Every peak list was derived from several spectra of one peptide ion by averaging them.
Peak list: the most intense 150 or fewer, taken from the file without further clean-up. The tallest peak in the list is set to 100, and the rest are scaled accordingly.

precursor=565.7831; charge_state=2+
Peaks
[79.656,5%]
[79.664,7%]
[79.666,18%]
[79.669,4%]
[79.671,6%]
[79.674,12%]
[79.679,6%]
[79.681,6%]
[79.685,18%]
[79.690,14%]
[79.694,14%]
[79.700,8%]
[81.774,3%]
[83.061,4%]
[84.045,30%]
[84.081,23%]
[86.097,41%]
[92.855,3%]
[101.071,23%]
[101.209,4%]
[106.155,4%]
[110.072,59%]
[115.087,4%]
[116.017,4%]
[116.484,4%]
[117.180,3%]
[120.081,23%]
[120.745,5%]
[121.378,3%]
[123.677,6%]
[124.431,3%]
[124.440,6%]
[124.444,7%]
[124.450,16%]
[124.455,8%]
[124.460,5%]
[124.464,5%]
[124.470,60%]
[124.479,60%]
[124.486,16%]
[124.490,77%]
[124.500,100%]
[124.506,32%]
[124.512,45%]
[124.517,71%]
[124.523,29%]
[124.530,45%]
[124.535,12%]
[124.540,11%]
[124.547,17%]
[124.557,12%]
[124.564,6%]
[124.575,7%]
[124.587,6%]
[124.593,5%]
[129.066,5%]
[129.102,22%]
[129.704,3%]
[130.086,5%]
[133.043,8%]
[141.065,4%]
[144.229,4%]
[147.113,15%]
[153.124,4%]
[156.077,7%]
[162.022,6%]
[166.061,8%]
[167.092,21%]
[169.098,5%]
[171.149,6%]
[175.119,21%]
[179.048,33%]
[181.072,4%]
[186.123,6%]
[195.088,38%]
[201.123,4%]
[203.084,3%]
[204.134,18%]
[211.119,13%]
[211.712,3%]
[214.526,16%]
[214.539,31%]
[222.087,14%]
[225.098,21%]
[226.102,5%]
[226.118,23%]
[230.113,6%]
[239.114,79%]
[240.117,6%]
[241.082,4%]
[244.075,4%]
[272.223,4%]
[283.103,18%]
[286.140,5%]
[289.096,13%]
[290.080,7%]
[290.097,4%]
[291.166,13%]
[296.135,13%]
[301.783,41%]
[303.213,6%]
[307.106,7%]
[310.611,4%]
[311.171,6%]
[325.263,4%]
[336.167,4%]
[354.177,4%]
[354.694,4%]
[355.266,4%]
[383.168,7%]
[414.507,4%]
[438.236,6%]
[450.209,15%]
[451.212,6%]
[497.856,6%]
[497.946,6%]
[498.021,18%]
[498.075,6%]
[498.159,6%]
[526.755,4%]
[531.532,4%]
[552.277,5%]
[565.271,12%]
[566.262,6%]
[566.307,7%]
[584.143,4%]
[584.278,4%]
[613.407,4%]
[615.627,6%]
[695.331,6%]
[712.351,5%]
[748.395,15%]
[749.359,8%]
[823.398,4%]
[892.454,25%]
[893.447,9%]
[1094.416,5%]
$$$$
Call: THGSPVNFSGK
Match probability: 0.99
Mods: none
Molecular formula: C49H75N15O16
Theoretical neutral mass: 1129.5516 Da
Matched intensity: 19%
Source protein: Serine hydroxymethyltransferase (glyA, P0A825)
Protein positions: 128-138
Species: Escherichia coli
Order not shown by the fragments: T1-H2, P5-V6
Labelled peaks: 84.081 immonium K-NH3 | 110.072 immonium H | 120.081 immonium F | 129.102 y1-H2O | 130.086 y1-NH3 | 147.113 y1 | 186.123 y2-H2O | 204.134 y2 | 211.119 a2 | 239.114 b2 | 240.117 b2 isotope | 291.166 y3 | 296.135 b3 | 383.168 b4 | 438.236 y4 | 552.277 y5 | 748.395 y7 | 892.454 y9 | 893.447 y9 isotope

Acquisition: Species: Escherichia coli. Fragmentation: HCD.